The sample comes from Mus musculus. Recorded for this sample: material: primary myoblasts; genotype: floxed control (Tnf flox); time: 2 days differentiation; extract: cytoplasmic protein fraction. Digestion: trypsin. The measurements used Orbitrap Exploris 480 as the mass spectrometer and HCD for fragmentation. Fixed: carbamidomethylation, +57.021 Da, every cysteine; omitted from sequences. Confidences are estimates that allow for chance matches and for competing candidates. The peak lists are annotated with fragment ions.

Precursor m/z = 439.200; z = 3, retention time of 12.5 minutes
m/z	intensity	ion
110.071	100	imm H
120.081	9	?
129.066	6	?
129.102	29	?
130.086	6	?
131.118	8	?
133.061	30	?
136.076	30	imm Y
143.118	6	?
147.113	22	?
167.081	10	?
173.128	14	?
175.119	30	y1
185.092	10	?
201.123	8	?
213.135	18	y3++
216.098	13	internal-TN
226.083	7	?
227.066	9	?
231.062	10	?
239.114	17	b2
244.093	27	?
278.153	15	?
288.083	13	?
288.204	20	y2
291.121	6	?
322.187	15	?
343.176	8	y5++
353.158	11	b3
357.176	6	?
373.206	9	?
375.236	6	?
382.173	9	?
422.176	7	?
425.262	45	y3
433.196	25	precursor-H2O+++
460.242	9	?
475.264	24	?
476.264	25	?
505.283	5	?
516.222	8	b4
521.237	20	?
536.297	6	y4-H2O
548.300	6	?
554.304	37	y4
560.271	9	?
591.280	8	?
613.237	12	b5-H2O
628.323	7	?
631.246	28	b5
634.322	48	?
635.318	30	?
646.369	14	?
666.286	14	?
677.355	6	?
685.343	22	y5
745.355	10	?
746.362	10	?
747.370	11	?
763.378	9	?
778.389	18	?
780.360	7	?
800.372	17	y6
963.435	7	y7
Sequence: HTNYN(+0.98)MEHIR
Probability: 99%
Modified residues: deamidation on N5
Intensity explained: 44%
Bonds covered: 8 of 9
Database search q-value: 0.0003
Source protein: Alpha-actinin-1 (Actn1, Q7TPR4)
Residues: 705-714
Protein's organism: Mus musculus
Order taken from the database: H1-T2